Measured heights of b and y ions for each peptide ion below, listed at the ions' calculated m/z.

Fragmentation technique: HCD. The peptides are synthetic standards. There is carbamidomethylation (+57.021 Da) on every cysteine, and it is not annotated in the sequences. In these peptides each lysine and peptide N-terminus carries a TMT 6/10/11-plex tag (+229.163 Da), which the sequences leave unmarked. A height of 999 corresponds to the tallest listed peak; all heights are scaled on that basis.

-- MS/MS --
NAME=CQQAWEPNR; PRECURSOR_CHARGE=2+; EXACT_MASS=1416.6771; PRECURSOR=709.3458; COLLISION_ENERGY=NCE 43
ion at 175.119, 999 [y(1)+]
ion at 258.132, 20 [y(4)++]
ion at 289.162, 30 [y(2)+]
ion at 386.215, 829 [y(3)+]
ion at 390.201, 340 [b(1)+]
ion at 515.257, 60 [y(4)+]
ion at 518.259, 220 [b(2)+]
ion at 646.318, 450 [b(3)+]
ion at 701.337, 90 [y(5)+]
ion at 717.355, 569 [b(4)+]
ion at 772.374, 70 [y(6)+]
ion at 900.432, 50 [y(7)+]
ion at 903.434, 140 [b(5)+]
ion at 1028.491, 50 [y(8)+]
ion at 1032.477, 80 [b(6)+]

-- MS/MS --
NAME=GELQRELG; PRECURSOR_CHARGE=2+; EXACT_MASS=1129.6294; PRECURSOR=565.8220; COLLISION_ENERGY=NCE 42
ion at 189.123, 160 [y(2)+]
ion at 287.192, 150 [b(1)+]
ion at 407.243, 450 [b(5)++]
ion at 416.234, 999 [b(2)+]
ion at 471.764, 230 [b(6)++]
ion at 474.267, 140 [y(4)+]
ion at 528.306, 50 [b(7)++]
ion at 529.318, 929 [b(3)+]
ion at 602.326, 100 [y(5)+]
ion at 657.377, 440 [b(4)+]
ion at 715.410, 310 [y(6)+]
ion at 844.452, 80 [y(7)+]

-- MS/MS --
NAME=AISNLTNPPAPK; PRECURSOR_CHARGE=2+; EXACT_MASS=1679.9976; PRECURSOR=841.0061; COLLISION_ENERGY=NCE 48
ion at 301.207, 869 [b(1)+]
ion at 376.276, 220 [y(1)+]
ion at 414.291, 380 [b(2)+]
ion at 473.328, 999 [y(2)+]
ion at 501.323, 280 [b(3)+]
ion at 544.366, 110 [y(3)+]
ion at 615.366, 470 [b(4)+]
ion at 641.418, 140 [y(4)+]
ion at 728.450, 130 [b(5)+]
ion at 738.471, 120 [y(5)+]
ion at 829.498, 60 [b(6)+]
ion at 943.541, 40 [b(7)+]

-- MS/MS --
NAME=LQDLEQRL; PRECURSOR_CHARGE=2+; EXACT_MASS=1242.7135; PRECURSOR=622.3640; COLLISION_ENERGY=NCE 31
ion at 343.254, 240 [b(1)+]
ion at 416.262, 599 [y(3)+]
ion at 471.313, 130 [b(2)+]
ion at 545.304, 170 [y(4)+]
ion at 556.817, 330 [b(7)++]
ion at 586.340, 999 [b(3)+]
ion at 658.388, 919 [y(5)+]
ion at 699.424, 180 [b(4)+]
ion at 773.415, 60 [y(6)+]
ion at 828.466, 589 [b(5)+]
ion at 901.474, 190 [y(7)+]
ion at 956.525, 70 [b(6)+]

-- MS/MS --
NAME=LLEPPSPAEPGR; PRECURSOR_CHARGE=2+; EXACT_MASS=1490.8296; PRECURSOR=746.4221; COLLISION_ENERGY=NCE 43
ion at 175.119, 280 [y(1)+]
ion at 232.140, 20 [y(2)+]
ion at 313.666, 40 [y(6)++]
ion at 329.193, 999 [y(3)+]
ion at 343.254, 949 [b(1)+]
ion at 405.709, 10 [y(8)++]
ion at 454.235, 50 [y(9)++]
ion at 456.338, 529 [b(2)+]
ion at 458.236, 40 [y(4)+]
ion at 529.273, 30 [y(5)+]
ion at 585.381, 689 [b(3)+]
ion at 626.326, 150 [y(6)+]
ion at 682.434, 70 [b(4)+]
ion at 713.358, 70 [y(7)+]
ion at 810.410, 120 [y(8)+]
ion at 866.518, 70 [b(6)+]
ion at 907.463, 859 [y(9)+]
ion at 1034.608, 10 [b(8)+]
ion at 1036.506, 40 [y(10)+]
ion at 1149.590, 80 [y(11)+]
ion at 1163.651, 20 [b(9)+]
ion at 1317.725, 20 [b(11)+]

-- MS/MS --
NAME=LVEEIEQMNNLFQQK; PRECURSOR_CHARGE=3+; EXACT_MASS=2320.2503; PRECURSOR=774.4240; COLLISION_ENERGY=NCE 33
ion at 343.254, 90 [b(1)+]
ion at 376.276, 889 [y(1)+]
ion at 442.323, 120 [b(2)+]
ion at 504.334, 719 [y(2)+]
ion at 571.365, 200 [b(3)+]
ion at 632.393, 739 [y(3)+]
ion at 700.408, 999 [b(4)+]
ion at 779.461, 979 [y(4)+]
ion at 813.492, 959 [b(5)+]
ion at 892.545, 110 [y(5)+]
ion at 942.535, 799 [b(6)+]
ion at 1006.588, 60 [y(6)+]
ion at 1070.593, 500 [b(7)+]
ion at 1120.631, 100 [y(7)+]
ion at 1201.634, 110 [b(8)+]

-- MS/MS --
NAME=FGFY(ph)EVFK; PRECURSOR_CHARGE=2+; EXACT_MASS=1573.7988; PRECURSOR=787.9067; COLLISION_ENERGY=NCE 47
ion at 376.276, 999 [y(1)+]
ion at 377.239, 879 [b(1)+]
ion at 434.260, 889 [b(2)+]
ion at 523.344, 679 [y(2)+]
ion at 581.328, 689 [b(3)+]
ion at 622.413, 240 [y(3)+]
ion at 751.455, 100 [y(4)+]
ion at 824.358, 180 [b(4)+]
ion at 953.401, 270 [b(5)+]
ion at 994.485, 20 [y(5)+]
ion at 1052.469, 50 [b(6)+]

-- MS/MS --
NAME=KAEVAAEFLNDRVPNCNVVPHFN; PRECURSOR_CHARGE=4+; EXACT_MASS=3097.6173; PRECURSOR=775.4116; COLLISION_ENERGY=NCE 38
ion at 133.061, 60 [y(1)+]
ion at 280.129, 100 [y(2)+]
ion at 294.218, 40 [b(1)++]
ion at 329.736, 40 [b(2)++]
ion at 394.258, 310 [b(3)++]
ion at 417.188, 200 [y(3)+]
ion at 443.792, 190 [b(4)++]
ion at 479.310, 320 [b(5)++]
ion at 514.241, 350 [y(4)+]
ion at 514.829, 240 [b(6)++]
ion at 579.350, 589 [b(7)++]
ion at 587.428, 50 [b(1)+]
ion at 601.677, 180 [b(12)+++]
ion at 613.309, 20 [y(5)+]
ion at 634.700, 180 [b(13)+++]
ion at 652.884, 420 [b(8)++]
ion at 667.051, 20 [b(14)+++]
ion at 705.065, 200 [b(15)+++]
ion at 709.426, 130 [b(9)++]
ion at 758.409, 370 [b(16)+++]
ion at 796.423, 999 [b(17)+++]
ion at 823.961, 70 [b(11)++]
ion at 829.446, 240 [b(18)+++]
ion at 862.469, 30 [b(19)+++]
ion at 886.576, 40 [b(4)+]
ion at 902.012, 110 [b(12)++]
ion at 940.506, 20 [b(21)+++]
ion at 951.546, 190 [b(13)++]
ion at 957.613, 40 [b(5)+]
ion at 1028.651, 20 [b(6)+]
ion at 1057.094, 60 [b(15)++]
ion at 1137.109, 40 [b(16)++]
ion at 1157.693, 50 [b(7)+]
ion at 1194.131, 310 [b(17)++]
ion at 1243.665, 60 [b(18)++]

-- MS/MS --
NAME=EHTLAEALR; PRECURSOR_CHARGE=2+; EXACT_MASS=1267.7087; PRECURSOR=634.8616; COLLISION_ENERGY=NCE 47
ion at 175.119, 999 [y(1)+]
ion at 288.203, 70 [y(2)+]
ion at 355.705, 200 [b(4)++]
ion at 359.213, 410 [b(1)+]
ion at 359.240, 130 [y(3)+]
ion at 391.224, 140 [b(5)++]
ion at 455.745, 60 [b(6)++]
ion at 488.283, 40 [y(4)+]
ion at 496.272, 390 [b(2)+]
ion at 559.320, 100 [y(5)+]
ion at 597.319, 350 [b(3)+]
ion at 672.404, 90 [y(6)+]
ion at 710.403, 180 [b(4)+]
ion at 773.452, 100 [y(7)+]
ion at 781.441, 160 [b(5)+]
ion at 910.483, 220 [b(6)+]
ion at 981.520, 30 [b(7)+]